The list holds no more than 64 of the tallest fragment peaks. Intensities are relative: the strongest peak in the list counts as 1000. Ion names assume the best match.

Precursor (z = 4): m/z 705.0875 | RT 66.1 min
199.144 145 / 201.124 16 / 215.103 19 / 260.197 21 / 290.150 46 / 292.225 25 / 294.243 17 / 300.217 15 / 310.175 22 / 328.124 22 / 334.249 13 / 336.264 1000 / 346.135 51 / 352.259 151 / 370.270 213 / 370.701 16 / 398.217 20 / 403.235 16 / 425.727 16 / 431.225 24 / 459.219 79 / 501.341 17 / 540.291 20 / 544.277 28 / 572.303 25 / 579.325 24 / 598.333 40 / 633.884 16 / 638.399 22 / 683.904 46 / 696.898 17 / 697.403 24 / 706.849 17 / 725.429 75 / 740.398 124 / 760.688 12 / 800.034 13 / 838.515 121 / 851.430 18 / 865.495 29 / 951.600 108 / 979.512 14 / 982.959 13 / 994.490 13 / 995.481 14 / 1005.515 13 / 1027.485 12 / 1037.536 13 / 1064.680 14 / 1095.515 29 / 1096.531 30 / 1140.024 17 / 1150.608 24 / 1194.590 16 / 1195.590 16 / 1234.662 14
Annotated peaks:
ion	m/z
b2	290.150
y2	310.175
y6++	370.701
b3	403.235
y7-H2O++	425.727
b4	540.291
y4	544.277
y6	740.398
y7-NH3	851.430
y16++	982.959
y8	1005.515
Peptide call: [+43.0058]-VFIHPESPSTGHYWMHQPVSFYK (90%)
Molecular formula: C133H181N33O34S
Theoretical neutral mass: 2816.3169 Da
Precursor error: +1.4 ppm
Intensity explained: 11%
Protein: MAX gene-associated protein (MGA, Q8IWI9)
Location: 156-178
Neutral mass: 2816.321 Da
Order not shown by the fragments: V1-F2, P5-S7, P8-M15, H16-Q17, P18-V19, S20-F21, Y22-K23

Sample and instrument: Species of origin: Homo sapiens. Sample details: strain: U2OS; treatment: hydroxyurea; time: 24 h; extract: His10-SUMO-2 conjugate purification (denaturing). The enzyme used for digestion was trypsin. Which fragmentation method? HCD.